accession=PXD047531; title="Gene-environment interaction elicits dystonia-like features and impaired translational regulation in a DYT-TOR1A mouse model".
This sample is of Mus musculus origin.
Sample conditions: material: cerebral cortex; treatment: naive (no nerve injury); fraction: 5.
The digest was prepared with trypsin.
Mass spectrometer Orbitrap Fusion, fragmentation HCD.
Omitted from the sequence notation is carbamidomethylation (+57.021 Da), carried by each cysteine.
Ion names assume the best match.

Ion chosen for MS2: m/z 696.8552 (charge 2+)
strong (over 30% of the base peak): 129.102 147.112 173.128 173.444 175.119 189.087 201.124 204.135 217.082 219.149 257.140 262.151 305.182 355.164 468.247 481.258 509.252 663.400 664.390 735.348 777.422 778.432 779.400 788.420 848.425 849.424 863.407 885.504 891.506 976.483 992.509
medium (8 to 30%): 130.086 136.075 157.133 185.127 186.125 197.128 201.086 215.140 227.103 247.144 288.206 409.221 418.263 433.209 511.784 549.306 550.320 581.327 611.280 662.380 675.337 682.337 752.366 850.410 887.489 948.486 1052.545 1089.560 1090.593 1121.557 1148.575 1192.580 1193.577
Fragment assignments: 175.119 y1; 288.206 y2; 675.337 y5; 788.420 y6; 468.247 y7^2; 992.509 y8; 1121.557 y9; 1192.580 y10; 201.124 b2; 173.128 a2; 1193.577 y10 13C
Putative peptide: SLAEGFLEEELR (90%)
PTMs: none
Chemical formula: C61H97N15O22
Calculated mass: 1391.6933 Da
Precursor error: +1.9 ppm
Explained intensity: 15%
Bond coverage: 8 of 11
Taxon: Mus musculus